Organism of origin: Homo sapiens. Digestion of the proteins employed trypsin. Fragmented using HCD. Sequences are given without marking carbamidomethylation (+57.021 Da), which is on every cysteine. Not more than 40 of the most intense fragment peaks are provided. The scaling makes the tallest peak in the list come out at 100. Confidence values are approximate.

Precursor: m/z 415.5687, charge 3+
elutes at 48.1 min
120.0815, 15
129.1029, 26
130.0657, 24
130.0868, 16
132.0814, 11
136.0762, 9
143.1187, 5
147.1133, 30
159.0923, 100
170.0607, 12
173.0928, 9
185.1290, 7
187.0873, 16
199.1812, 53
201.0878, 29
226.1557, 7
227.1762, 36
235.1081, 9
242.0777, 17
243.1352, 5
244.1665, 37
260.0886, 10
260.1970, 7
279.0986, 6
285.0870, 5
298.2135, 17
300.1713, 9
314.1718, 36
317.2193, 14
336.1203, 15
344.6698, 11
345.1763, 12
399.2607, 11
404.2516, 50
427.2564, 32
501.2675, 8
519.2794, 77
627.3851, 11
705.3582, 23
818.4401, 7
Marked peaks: 129.1029 -> y1-H2O; 130.0868 -> y1-NH3; 147.1133 -> y1; 159.0923 -> immonium W; 173.0928 -> internal-AE-CO; 185.1290 -> internal-IA; 199.1812 -> a2; 201.0878 -> internal-AE; 227.1762 -> b2; 242.0777 -> internal-DSG-H2O; 243.1352 -> internal-EL; 260.0886 -> internal-DSG; 260.1970 -> y2; 298.2135 -> b3; 300.1713 -> internal-LW; 314.1718 -> internal-IAE; 317.2193 -> y3; 344.6698 -> y6-NH3^2; 399.2607 -> a4; 404.2516 -> y4; 427.2564 -> b4; 501.2675 -> y5-H2O; 519.2794 -> y5; 705.3582 -> y6; 818.4401 -> y7
Match: LIAELWDSGIK
Estimated probability: 0.99
Lower-ranked matches: none close
Error: +2.4 ppm
Explained intensity: 77%
Bonds covered: 9 of 10
Protein: Histidine--tRNA ligase, mitochondrial (HARS2, P49590)
Protein positions: 428-438
Organism: Homo sapiens
Measured neutral mass: 1243.684 Da
Residues whose order the peaks leave open: none